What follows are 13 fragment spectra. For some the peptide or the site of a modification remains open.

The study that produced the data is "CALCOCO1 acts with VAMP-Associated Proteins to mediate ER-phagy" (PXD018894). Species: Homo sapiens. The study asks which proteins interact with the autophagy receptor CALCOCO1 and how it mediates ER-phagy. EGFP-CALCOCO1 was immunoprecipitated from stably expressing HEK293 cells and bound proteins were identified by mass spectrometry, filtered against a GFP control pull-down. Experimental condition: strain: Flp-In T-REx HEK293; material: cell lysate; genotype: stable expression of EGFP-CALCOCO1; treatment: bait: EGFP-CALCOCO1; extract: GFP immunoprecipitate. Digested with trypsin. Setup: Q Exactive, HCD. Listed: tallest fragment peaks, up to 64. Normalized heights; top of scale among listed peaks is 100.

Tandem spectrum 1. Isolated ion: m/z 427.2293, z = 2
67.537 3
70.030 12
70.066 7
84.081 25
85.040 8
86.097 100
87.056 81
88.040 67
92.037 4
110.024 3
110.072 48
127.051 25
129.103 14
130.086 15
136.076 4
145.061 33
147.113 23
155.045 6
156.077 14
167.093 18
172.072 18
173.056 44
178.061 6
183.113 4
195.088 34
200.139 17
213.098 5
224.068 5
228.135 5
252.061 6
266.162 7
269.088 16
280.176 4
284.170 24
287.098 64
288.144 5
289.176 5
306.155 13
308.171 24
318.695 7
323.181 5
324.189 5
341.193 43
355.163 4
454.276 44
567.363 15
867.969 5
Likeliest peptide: unidentified

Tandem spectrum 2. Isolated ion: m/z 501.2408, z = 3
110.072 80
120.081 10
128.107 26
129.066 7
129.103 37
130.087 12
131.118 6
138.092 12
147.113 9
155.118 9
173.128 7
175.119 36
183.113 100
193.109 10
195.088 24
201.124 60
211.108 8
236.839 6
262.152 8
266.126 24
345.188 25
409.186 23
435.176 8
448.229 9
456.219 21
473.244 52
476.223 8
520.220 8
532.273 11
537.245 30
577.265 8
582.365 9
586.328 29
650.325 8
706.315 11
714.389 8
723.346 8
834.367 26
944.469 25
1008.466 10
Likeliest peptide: EVAGHTEQLQM[Oxidation]SR - near certain
Fragment matches: 110.072 = imm H; 175.119 = y1; 201.124 = a2; 211.108 = b2-H2O; 262.152 = y2; 266.126 = internal AGH; 345.188 = y3-CH4SO; 409.186 = y3; 473.244 = y4-CH4SO; 476.223 = b5-H2O; 520.220 = y4-NH3; 537.245 = y4; 577.265 = b6-H2O; 586.328 = y5-CH4SO; 650.325 = y5; 706.315 = b7-H2O; 714.389 = y6-CH4SO; 834.367 = b8-H2O; 1008.466 = y8

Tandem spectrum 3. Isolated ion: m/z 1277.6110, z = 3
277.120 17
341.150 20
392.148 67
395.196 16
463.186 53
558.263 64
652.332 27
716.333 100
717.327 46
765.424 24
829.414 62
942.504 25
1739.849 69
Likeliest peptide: AFEDLETDDFTTATGHINLPENSQELLLGTYM[Oxidation]TK - toss-up
Fragment matches: 277.120 = internal FE; 341.150 = internal PEN; 392.148 = internal FED; 395.196 = y3; 463.186 = b4; 558.263 = y4; 652.332 = y6-CH4SO; 716.333 = y6; 765.424 = y7-CH4SO; 829.414 = y7; 942.504 = y8; 1739.849 = y15

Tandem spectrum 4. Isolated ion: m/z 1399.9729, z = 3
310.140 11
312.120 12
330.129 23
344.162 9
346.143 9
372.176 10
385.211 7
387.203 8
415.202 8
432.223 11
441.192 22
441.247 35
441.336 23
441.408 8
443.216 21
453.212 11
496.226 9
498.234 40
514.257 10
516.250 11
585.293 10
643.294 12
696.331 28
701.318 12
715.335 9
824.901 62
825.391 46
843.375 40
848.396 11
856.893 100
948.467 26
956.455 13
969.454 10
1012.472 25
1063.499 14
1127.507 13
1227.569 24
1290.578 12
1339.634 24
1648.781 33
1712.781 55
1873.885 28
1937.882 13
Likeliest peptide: EAALEEAELESLDPM[Oxidation]TPGPYTPQPPDLYDTNTSLSM[Oxidation]SR - very likely
Fragment matches: 310.140 = internal PPD; 312.120 = internal EEA-H2O; 330.129 = internal EEA; 346.143 = internal PM[Oxidation]T; 372.176 = internal LEE; 385.211 = b4; 415.202 = internal PGPY; 432.223 = y4-CH4SO; 443.216 = internal ALEE; 496.226 = y4; 498.234 = y9-NH3 2+; 514.257 = b5; 516.250 = internal PGPYT; 643.294 = b6; 696.331 = y6; 701.318 = internal PPDLYD; 824.901 = y15-CH4SO 2+; 843.375 = b8; 848.396 = y15-NH3 2+; 856.893 = y15 2+; 956.455 = b9; 969.454 = y17 2+; 1012.472 = y9; 1063.499 = y10-CH4SO; 1127.507 = y10; 1290.578 = y11; 1648.781 = y15-CH4SO; 1712.781 = y15; 1873.885 = y17-CH4SO; 1937.882 = y17

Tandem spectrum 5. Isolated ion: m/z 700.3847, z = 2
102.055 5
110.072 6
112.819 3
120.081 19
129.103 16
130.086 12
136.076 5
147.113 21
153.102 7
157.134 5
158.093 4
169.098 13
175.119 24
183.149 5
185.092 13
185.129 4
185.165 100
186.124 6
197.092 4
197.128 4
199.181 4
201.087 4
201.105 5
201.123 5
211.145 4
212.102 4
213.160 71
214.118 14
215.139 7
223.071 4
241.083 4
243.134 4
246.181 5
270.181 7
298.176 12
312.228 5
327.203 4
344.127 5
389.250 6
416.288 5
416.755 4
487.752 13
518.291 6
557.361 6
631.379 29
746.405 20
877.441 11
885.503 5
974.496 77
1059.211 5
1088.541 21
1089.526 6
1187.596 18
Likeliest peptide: VIVNPMDLETIR - near certain
Fragment matches: 102.055 = imm E; 158.093 = y1-NH3; 175.119 = y1; 185.165 = a2; 186.124 = internal VN-CO; 197.128 = internal TI-H2O; 212.102 = internal NP; 213.160 = b2; 214.118 = internal VN; 215.139 = internal TI; 243.134 = internal LE; 312.228 = b3; 327.203 = internal IVN; 344.127 = internal PMD; 389.250 = y3; 487.752 = y8 2+; 518.291 = y4; 631.379 = y5; 746.405 = y6; 877.441 = y7; 974.496 = y8; 1088.541 = y9; 1187.596 = y10

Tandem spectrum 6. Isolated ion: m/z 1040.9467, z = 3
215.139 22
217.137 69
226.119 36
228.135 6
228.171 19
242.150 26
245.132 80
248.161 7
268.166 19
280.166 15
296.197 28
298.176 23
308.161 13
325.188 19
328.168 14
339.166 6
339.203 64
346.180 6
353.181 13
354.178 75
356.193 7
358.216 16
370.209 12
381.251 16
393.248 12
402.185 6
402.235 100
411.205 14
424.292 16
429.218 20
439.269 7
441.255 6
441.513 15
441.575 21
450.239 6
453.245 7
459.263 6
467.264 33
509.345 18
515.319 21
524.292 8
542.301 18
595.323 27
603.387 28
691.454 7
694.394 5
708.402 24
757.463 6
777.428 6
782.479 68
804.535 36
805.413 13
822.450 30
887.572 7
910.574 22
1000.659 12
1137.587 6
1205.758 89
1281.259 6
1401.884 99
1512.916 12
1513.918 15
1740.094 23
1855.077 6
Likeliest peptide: IMLTTPQQIQLNPLQPVPVVKPAVLPGTK - very likely
Fragment matches: 215.139 = internal LT; 217.137 = a2; 226.119 = internal PQ; 228.135 = internal LN; 228.171 = internal VK; 242.150 = internal QI; 245.132 = b2; 248.161 = y2; 268.166 = internal PAV; 296.197 = internal VPV; 325.188 = internal LNP; 328.168 = internal MLT-H2O; 339.203 = internal PLQ; 346.180 = internal MLT; 354.178 = internal PQQ; 356.193 = internal QLN; 358.216 = b3; 370.209 = internal QQI; 381.251 = internal PAVL; 393.248 = internal PVPV; 402.235 = y4; 424.292 = internal PVVK; 441.255 = b4-H2O; 453.245 = internal QLNP; 459.263 = b4; 467.264 = internal PQQI; 515.319 = y5; 542.301 = b5-H2O; 595.323 = internal PQQIQ; 603.387 = y12 2+; 708.402 = internal PQQIQL; 782.479 = y8; 910.574 = y9; 1205.758 = y12; 1281.259 = y24 2+; 1401.884 = y14; 1512.916 = y15-NH3; 1513.918 = y15-NH3 M+1; 1740.094 = y17

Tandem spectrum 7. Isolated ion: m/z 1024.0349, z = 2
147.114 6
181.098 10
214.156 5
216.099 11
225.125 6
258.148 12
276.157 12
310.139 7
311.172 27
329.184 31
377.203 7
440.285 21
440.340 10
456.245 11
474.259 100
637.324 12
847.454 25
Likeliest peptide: ISQIQQLNQM[Oxidation]PLYPTEK - very likely
Fragment matches: 147.114 = y1; 216.099 = internal SQ; 258.148 = y2-H2O; 276.157 = y2; 311.172 = b3-H2O; 329.184 = b3; 377.203 = y3; 456.245 = y4-H2O; 474.259 = y4; 637.324 = y5; 847.454 = y7

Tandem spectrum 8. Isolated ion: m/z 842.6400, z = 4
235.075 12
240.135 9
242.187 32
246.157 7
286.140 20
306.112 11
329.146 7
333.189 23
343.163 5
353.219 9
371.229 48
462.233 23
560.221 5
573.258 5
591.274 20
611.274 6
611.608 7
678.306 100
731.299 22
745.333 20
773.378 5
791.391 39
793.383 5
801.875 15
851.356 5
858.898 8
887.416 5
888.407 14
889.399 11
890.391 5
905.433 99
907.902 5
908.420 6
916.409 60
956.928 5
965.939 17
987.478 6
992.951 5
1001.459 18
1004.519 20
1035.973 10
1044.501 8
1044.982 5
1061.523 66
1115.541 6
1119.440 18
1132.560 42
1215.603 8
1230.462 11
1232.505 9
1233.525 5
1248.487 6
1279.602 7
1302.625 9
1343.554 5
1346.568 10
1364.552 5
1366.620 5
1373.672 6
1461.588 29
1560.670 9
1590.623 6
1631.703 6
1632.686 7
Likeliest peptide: LKEPGGGSFRDDDDINDVASM[Oxidation]AGVNLSEESAR - near certain
Fragment matches: 235.075 = internal SM[Oxidation]; 242.187 = b2; 246.157 = y2; 286.140 = internal DVA; 306.112 = internal ASM[Oxidation]; 329.146 = internal NDV; 333.189 = y3; 343.163 = internal DIN; 353.219 = b3-H2O; 371.229 = b3; 462.233 = y4; 573.258 = y5-H2O; 591.274 = y5; 611.274 = b17 3+; 611.608 = b17 3+ M+1; 678.306 = y6; 745.333 = b14 2+; 773.378 = y7-H2O; 791.391 = y7; 801.875 = b15 2+; 858.898 = b16 2+; 887.416 = y8-H2O; 888.407 = y8-NH3; 905.433 = y8; 907.902 = b17-NH3 2+; 916.409 = b17 2+; 965.939 = b18 2+; 987.478 = y9-NH3; 992.951 = b19-NH3 2+; 1001.459 = b19 2+; 1035.973 = b20-H2O 2+; 1044.501 = y10-NH3; 1044.982 = b20 2+; 1061.523 = y10; 1115.541 = y11-NH3; 1132.560 = y11; 1215.603 = y12-CH4SO; 1279.602 = y12; 1302.625 = y13-CH4SO; 1366.620 = y13; 1373.672 = y14-CH4SO

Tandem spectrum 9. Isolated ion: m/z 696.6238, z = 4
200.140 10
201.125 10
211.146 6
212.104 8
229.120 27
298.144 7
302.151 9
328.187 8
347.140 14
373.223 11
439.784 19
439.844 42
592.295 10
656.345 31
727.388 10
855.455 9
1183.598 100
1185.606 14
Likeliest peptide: M[Oxidation]AQPIVAFTVVEVAKPNIGENWPTR - very likely
Fragment matches: 200.140 = internal AK; 201.125 = internal TV; 211.146 = internal PI; 212.104 = internal PN; 229.120 = internal VE; 328.187 = internal VVE; 347.140 = b3; 373.223 = y3; 592.295 = y10 2+; 656.345 = b6; 727.388 = b7; 855.455 = y15 2+; 1183.598 = y10

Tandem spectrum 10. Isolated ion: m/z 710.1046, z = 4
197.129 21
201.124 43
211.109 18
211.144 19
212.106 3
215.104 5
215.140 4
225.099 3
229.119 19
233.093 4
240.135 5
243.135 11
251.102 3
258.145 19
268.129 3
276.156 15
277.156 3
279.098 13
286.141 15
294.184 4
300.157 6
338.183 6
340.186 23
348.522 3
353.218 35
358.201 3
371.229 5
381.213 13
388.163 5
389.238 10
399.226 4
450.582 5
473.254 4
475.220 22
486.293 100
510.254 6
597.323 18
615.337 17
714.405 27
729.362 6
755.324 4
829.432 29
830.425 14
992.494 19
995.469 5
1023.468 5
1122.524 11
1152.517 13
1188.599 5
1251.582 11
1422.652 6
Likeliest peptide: EVGIEFM[Oxidation]DLYSHLVPVYDVEPLEK - very likely
Fragment matches: 197.129 = internal VP; 201.124 = a2; 211.109 = b2-H2O; 211.144 = internal PL; 215.104 = internal DV; 215.140 = internal IE-CO; 225.099 = internal SH; 229.119 = b2; 233.093 = internal YS-H2O; 243.135 = internal IE; 251.102 = internal YS; 258.145 = a3; 268.129 = b3-H2O; 276.156 = y2; 277.156 = internal LY; 279.098 = internal YD; 286.141 = b3; 300.157 = internal GIE; 338.183 = internal SHL; 340.186 = internal EPL; 371.229 = y3-H2O; 381.213 = b4-H2O; 388.163 = internal YSH; 389.238 = y3; 399.226 = b4; 475.220 = internal PVYD; 486.293 = y4; 510.254 = b5-H2O; 597.323 = y5-H2O; 615.337 = y5; 714.405 = y6; 829.432 = y7; 992.494 = y8

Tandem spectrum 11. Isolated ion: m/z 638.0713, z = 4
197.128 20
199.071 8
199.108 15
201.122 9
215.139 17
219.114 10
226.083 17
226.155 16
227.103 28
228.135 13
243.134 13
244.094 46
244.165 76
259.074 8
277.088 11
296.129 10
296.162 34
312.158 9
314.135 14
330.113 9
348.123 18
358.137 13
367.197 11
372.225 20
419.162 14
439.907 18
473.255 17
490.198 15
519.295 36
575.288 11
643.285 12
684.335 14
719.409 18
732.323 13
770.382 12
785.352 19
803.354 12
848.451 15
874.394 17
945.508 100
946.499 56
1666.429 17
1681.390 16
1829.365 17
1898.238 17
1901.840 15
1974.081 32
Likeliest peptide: ELAAEM[Oxidation]AAAFLNENLPESIFGAPK - very likely
Fragment matches: 199.108 = internal PE-CO; 201.122 = internal SI; 215.139 = a2; 219.114 = internal AF; 226.083 = internal NE-H2O; 226.155 = y2-H2O; 227.103 = internal PE; 228.135 = internal LN; 243.134 = b2; 244.094 = internal NE; 244.165 = y2; 259.074 = internal EM[Oxidation]-H2O; 277.088 = internal EM[Oxidation]; 296.162 = b3-H2O; 314.135 = internal PES; 330.113 = internal AEM[Oxidation]-H2O; 348.123 = internal AEM[Oxidation]; 358.137 = internal NEN; 367.197 = b4-H2O; 372.225 = y4; 419.162 = internal AAEM[Oxidation]; 473.255 = y9 2+; 519.295 = y5; 719.409 = y7; 732.323 = b7; 785.352 = b8-H2O; 803.354 = b8; 848.451 = y8; 874.394 = b9; 945.508 = y9

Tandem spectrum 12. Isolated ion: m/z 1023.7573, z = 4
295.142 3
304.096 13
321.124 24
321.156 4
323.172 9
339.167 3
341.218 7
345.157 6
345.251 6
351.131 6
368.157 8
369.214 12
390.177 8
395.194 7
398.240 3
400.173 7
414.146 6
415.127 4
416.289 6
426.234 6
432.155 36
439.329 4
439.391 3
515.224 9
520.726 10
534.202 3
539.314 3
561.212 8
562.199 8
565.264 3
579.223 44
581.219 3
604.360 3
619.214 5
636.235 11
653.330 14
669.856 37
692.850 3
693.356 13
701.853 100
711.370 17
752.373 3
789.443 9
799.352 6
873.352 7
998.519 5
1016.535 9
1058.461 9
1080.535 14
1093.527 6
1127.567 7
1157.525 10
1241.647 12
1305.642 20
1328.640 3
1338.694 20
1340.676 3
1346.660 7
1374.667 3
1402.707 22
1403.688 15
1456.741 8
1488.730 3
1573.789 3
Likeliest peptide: [Acetyl]-M[Oxidation]NQFGPSALINLSNFSSIKPEPASTPPQGSM[Oxidation]ANSTAVVK - very likely
Fragment matches: 304.096 = b2; 323.172 = internal PPQ; 341.218 = internal LIN; 345.251 = y3; 368.157 = b3-CH4SO; 369.214 = internal PSAL; 390.177 = internal NQF; 395.194 = internal PEPA; 414.146 = b3-H2O; 415.127 = b3-NH3; 416.289 = y4; 432.155 = b3; 515.224 = b4-CH4SO; 561.212 = b4-H2O; 562.199 = b4-NH3; 579.223 = b4; 604.360 = y6; 619.214 = b5-NH3; 636.235 = b5; 653.330 = y13 2+; 669.856 = y14-CH4SO 2+; 692.850 = y14-H2O 2+; 701.853 = y14 2+; 752.373 = y15 2+; 789.443 = y8; 873.352 = b8-H2O; 1016.535 = y11-CH4SO; 1080.535 = y11; 1241.647 = y13-CH4SO; 1305.642 = y13; 1338.694 = y14-CH4SO; 1374.667 = y27 2+; 1402.707 = y14

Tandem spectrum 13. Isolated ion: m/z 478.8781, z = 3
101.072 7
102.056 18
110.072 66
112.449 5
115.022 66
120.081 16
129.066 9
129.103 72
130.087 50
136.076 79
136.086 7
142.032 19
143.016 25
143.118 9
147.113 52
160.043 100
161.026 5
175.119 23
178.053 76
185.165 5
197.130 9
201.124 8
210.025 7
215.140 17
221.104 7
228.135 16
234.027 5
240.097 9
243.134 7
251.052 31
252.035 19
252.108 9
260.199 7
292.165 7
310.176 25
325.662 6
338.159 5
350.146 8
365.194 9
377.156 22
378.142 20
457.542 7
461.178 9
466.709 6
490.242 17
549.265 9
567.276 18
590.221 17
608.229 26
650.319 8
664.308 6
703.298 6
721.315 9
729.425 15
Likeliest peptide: [Gln->pyro-Glu]-QEHTELM[Oxidation]EQYK - near certain
Fragment matches: 101.072 = imm Q; 102.056 = imm E; 110.072 = imm H; 129.103 = y1-H2O; 130.087 = y1-NH3; 136.076 = imm Y; 147.113 = y1; 240.097 = b4 2+; 292.165 = y2-H2O; 310.176 = y2; 350.146 = a3; 378.142 = b3; 457.542 = parent-CH4SO 3+; 461.178 = b4-H2O; 549.265 = y4-H2O; 567.276 = y4; 590.221 = b5-H2O; 608.229 = b5; 703.298 = b6-H2O; 721.315 = b6